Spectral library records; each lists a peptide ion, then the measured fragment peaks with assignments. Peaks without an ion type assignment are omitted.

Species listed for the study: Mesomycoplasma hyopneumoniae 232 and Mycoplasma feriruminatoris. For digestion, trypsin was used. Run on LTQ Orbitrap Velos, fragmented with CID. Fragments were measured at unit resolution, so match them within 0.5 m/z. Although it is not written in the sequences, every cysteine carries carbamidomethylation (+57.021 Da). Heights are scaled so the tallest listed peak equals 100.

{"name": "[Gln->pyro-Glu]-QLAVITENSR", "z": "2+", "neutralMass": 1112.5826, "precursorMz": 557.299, "data": {"296.14": [5, "b3"], "367.23": [23, "a4"], "376.33": [7, "y3"], "395.21": [36, "b4"], "396.23": [5, "b4 iso1"], "480.42": [11, "a5"], "490.36": [3, "b5-H2O"], "505.40": [16, "y4"], "506.42": [5, "y4 iso1"], "508.21": [30, "b5"], "509.34": [3, "b5 iso1"], "606.31": [68, "y5"], "607.36": [6, "y5 iso1"], "609.45": [10, "b6"], "719.42": [100, "y6"]}}
How sure: 0.95